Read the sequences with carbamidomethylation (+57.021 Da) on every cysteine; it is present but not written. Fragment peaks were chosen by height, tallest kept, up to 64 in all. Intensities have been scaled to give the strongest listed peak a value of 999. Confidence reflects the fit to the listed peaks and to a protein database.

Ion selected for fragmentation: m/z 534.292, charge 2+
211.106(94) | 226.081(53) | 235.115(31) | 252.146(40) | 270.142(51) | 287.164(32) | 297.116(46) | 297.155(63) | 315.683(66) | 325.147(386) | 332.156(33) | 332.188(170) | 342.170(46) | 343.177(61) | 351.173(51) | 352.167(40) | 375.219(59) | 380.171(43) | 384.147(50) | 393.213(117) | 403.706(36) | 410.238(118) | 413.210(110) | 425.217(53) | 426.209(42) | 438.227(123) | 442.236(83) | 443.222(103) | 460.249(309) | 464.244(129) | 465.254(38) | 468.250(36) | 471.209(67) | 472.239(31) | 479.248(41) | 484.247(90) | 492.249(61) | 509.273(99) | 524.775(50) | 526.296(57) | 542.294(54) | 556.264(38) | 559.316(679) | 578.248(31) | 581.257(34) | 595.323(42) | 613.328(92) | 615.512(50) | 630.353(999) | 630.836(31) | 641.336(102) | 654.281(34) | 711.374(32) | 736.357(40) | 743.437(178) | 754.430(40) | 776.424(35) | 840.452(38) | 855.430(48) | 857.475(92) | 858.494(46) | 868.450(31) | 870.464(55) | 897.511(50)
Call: [Glu->pyro-Glu]-EVNLAVQNAK
Certainty: leaning
Peak identities:
211.106: b2
297.155: a3
315.683: y6++
325.147: b3
332.188: y3
410.238: a4
413.210: int AVQN
438.227: b4
442.236: y4-H2O
443.222: y4-NH3
460.249: y4
492.249: b5-NH3
509.273: b5
542.294: y5-NH3
559.316: y5
613.328: y6-NH3
630.353: y6
743.437: y7
840.452: y8-NH3
857.475: y8

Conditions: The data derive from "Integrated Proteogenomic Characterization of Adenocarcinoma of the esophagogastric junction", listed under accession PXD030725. The sample comes from Homo sapiens. Sample details: material: esophagogastric junction tissue. The peptides come from proteins digested with trypsin. Recorded on autoflex.